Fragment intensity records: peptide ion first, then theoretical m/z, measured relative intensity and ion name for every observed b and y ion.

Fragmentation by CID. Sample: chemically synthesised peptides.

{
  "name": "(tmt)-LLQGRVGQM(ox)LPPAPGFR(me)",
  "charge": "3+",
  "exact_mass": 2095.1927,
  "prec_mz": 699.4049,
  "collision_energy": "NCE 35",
  "peaks": [[329.687, 10, "y6^2"], [343.254, 140, "b1"], [378.214, 280, "y7^2"], [399.263, 60, "b5^2"], [434.756, 80, "y8^2"], [448.798, 10, "b6^2"], [456.338, 130, "b2"], [477.308, 50, "b7^2"], [490.277, 140, "y4"], [541.338, 110, "b8^2"], [561.314, 50, "y5"], [584.397, 110, "b3"], [614.855, 430, "b9^2"], [641.418, 70, "b4"], [650.348, 200, "y12^2"], [658.367, 290, "y6"], [671.397, 450, "b10^2"], [719.924, 40, "b11^2"], [728.398, 20, "y13^2"], [755.420, 999, "y7"], [756.909, 400, "y14^2"], [768.450, 20, "b12^2"], [797.519, 20, "b5"], [803.969, 509, "b13^2"], [820.938, 130, "y15^2"], [852.495, 10, "b14^2"], [868.504, 160, "y8"], [877.480, 440, "y16^2"], [881.006, 130, "b15^2"], [896.588, 30, "b6"], [953.609, 70, "b7"], [954.540, 390, "b16^2"], [1015.539, 20, "y9"], [1081.668, 20, "b8"], [1200.619, 20, "y11"], [1299.688, 20, "y12"], [1341.787, 70, "b10"]]
}

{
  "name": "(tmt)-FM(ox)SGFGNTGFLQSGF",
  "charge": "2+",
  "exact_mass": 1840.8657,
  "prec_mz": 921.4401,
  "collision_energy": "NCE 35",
  "peaks": [[310.140, 63, "y3"], [377.239, 51, "b1"], [438.198, 291, "y4"], [524.274, 177, "b2"], [551.282, 341, "y5"], [611.306, 114, "b3"], [668.328, 139, "b4"], [698.351, 89, "y6"], [755.372, 253, "y7"], [815.396, 835, "b5"], [856.420, 354, "y8"], [872.417, 316, "b6"], [970.463, 89, "y9"], [986.460, 645, "b7"], [1027.484, 379, "y10"], [1087.508, 556, "b8"], [1144.529, 367, "b9"], [1174.553, 63, "y11"], [1231.574, 76, "y12"], [1291.598, 999, "b10"], [1318.606, 89, "y13"], [1404.682, 936, "b11"], [1465.642, 38, "y14"], [1532.740, 240, "b12"]]
}

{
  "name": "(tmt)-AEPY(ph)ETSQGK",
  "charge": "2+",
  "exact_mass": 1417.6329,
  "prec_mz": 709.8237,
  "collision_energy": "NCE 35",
  "peaks": [[204.134, 60, "y2"], [301.207, 260, "b1"], [332.193, 90, "y3"], [419.225, 170, "y4"], [430.250, 999, "b2"], [446.676, 50, "y7^2"], [495.202, 220, "y8^2"], [520.273, 260, "y5"], [527.303, 80, "b3"], [559.724, 40, "y9^2"], [649.315, 160, "y6"], [770.332, 140, "b4"], [899.375, 360, "b5"], [989.398, 649, "y8"], [1000.423, 140, "b6"], [1087.455, 40, "b7"], [1118.440, 50, "y9"], [1215.513, 210, "b8"], [1272.535, 140, "b9"]]
}

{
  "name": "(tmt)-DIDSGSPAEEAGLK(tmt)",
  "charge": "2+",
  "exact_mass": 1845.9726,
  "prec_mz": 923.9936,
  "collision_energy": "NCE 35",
  "peaks": [[345.197, 240, "b1"], [376.276, 210, "y1"], [458.281, 110, "b2"], [489.360, 60, "y2"], [546.381, 210, "y3"], [573.308, 999, "b3"], [617.418, 320, "y4"], [660.340, 110, "b4"], [717.362, 140, "b5"], [746.461, 230, "y5"], [804.394, 450, "b6"], [875.504, 110, "y6"], [901.446, 30, "b7"], [946.541, 50, "y7"], [972.484, 100, "b8"], [1043.593, 639, "y8"], [1101.526, 190, "b9"], [1130.625, 90, "y9"], [1187.647, 160, "y10"], [1230.569, 210, "b10"], [1274.679, 759, "y11"], [1301.606, 110, "b11"], [1358.627, 90, "b12"], [1389.706, 160, "y12"], [1471.711, 120, "b13"], [1502.790, 80, "y13"]]
}

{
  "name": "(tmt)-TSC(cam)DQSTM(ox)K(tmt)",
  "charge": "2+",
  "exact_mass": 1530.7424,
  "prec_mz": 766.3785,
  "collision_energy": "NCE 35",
  "peaks": [[331.218, 50, "b1"], [376.276, 110, "y1"], [418.250, 40, "b2"], [523.311, 30, "y2"], [557.757, 10, "y7^2"], [578.281, 90, "b3"], [601.273, 20, "y8^2"], [624.359, 50, "y3"], [693.307, 999, "b4"], [711.391, 100, "y4"], [821.366, 140, "b5"], [839.449, 370, "y5"], [908.398, 50, "b6"], [954.476, 40, "y6"], [1009.446, 70, "b7"], [1114.507, 30, "y7"], [1156.481, 40, "b8"], [1201.539, 60, "y8"]]
}

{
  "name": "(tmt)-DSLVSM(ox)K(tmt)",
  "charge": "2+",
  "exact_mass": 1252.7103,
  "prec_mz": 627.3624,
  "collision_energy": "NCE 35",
  "peaks": [[345.197, 779, "b1"], [376.276, 340, "y1"], [432.229, 360, "b2"], [455.267, 10, "y6^2"], [523.311, 120, "y2"], [545.313, 889, "b3"], [610.343, 719, "y3"], [644.382, 999, "b4"], [709.412, 400, "y4"], [731.414, 370, "b5"], [822.496, 150, "y5"], [878.449, 110, "b6"], [909.528, 480, "y6"]]
}

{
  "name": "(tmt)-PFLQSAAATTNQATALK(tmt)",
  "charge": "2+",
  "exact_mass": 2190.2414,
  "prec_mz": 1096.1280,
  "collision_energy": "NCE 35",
  "peaks": [[376.276, 320, "y1"], [474.291, 380, "b2"], [489.360, 280, "y2"], [560.397, 270, "y3"], [587.375, 430, "b3"], [588.843, 110, "y9^2"], [659.880, 10, "y11^2"], [661.445, 270, "y4"], [715.434, 679, "b4"], [732.482, 250, "y5"], [802.466, 490, "b5"], [859.486, 20, "y15^2"], [860.540, 150, "y6"], [873.503, 679, "b6"], [944.540, 999, "b7"], [974.583, 280, "y7"], [1015.577, 819, "b8"], [1075.631, 290, "y8"], [1116.625, 290, "b9"], [1176.679, 639, "y9"], [1217.673, 80, "b10"], [1247.716, 679, "y10"], [1318.753, 589, "y11"], [1331.716, 150, "b11"], [1389.790, 320, "y12"], [1459.774, 250, "b12"], [1476.822, 519, "y13"], [1530.811, 150, "b13"], [1604.880, 280, "y14"], [1631.859, 140, "b14"], [1702.896, 110, "b15"], [1717.965, 110, "y15"], [1815.980, 210, "b16"], [1865.033, 30, "y16"]]
}

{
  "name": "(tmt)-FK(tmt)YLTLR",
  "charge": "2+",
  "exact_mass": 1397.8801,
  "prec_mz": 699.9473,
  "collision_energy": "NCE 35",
  "peaks": [[288.203, 70, "y2"], [377.239, 160, "b1"], [389.251, 90, "y3"], [502.335, 100, "y4"], [505.826, 649, "b4^2"], [511.832, 140, "y6^2"], [556.349, 869, "b5^2"], [612.891, 999, "b6^2"], [665.398, 270, "y5"], [734.497, 230, "b2"], [897.560, 210, "b3"], [1010.644, 230, "b4"], [1022.656, 240, "y6"], [1111.692, 400, "b5"], [1224.776, 639, "b6"]]
}

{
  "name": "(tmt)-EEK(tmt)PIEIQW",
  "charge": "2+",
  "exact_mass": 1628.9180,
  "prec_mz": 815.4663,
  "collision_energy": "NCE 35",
  "peaks": [[359.213, 30, "b1"], [446.240, 10, "y3"], [488.255, 50, "b2"], [528.329, 70, "b5^2"], [592.850, 450, "b6^2"], [636.363, 10, "y8^2"], [649.392, 410, "b7^2"], [713.421, 999, "b8^2"], [785.419, 60, "y6"], [845.513, 80, "b3"], [1055.650, 30, "b5"], [1142.677, 30, "y7"], [1184.693, 50, "b6"], [1271.720, 20, "y8"], [1297.777, 70, "b7"]]
}

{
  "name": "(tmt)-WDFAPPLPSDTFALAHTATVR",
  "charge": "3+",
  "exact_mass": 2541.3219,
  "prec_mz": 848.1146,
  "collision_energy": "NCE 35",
  "peaks": [[342.693, 20, "y6^2"], [375.235, 30, "y3"], [378.212, 20, "y7^2"], [416.250, 20, "b1"], [434.754, 20, "y8^2"], [446.272, 60, "y4"], [470.272, 30, "y9^2"], [531.276, 160, "b2"], [543.806, 30, "y10^2"], [547.320, 150, "y5"], [594.330, 70, "y11^2"], [651.844, 30, "y12^2"], [678.345, 140, "b3"], [684.379, 380, "y6"], [695.360, 30, "y13^2"], [743.886, 470, "y14^2"], [749.382, 999, "b4"], [755.416, 420, "y7"], [800.428, 30, "y15^2"], [868.500, 250, "y8"], [897.481, 559, "y17^2"], [932.999, 50, "y18^2"], [939.537, 290, "y9"], [943.488, 30, "b6"], [998.512, 80, "b16^2"], [1006.534, 60, "y19^2"], [1049.036, 40, "b17^2"], [1056.572, 929, "b7"], [1064.047, 20, "y20^2"], [1084.554, 50, "b18^2"], [1086.605, 130, "y10"], [1135.078, 20, "b19^2"], [1184.612, 40, "b20^2"], [1187.653, 60, "y11"], [1240.656, 10, "b9"], [1302.680, 30, "y12"], [1355.683, 50, "b10"], [1389.712, 30, "y13"], [1456.731, 10, "b11"], [1486.765, 170, "y14"], [1674.837, 10, "b13"], [1696.902, 20, "y16"], [1858.958, 20, "b15"]]
}

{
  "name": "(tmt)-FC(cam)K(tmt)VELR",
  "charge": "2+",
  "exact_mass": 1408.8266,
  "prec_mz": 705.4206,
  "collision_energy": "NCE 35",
  "peaks": [[288.203, 519, "y2"], [377.239, 60, "b1"], [417.246, 20, "y3"], [497.301, 40, "b4^2"], [516.314, 50, "y4"], [517.305, 30, "y6^2"], [537.269, 30, "b2"], [561.823, 220, "b5^2"], [618.365, 160, "b6^2"], [873.572, 40, "y5"], [894.527, 40, "b3"], [993.596, 80, "b4"], [1033.603, 140, "y6"], [1122.638, 999, "b5"], [1235.722, 230, "b6"]]
}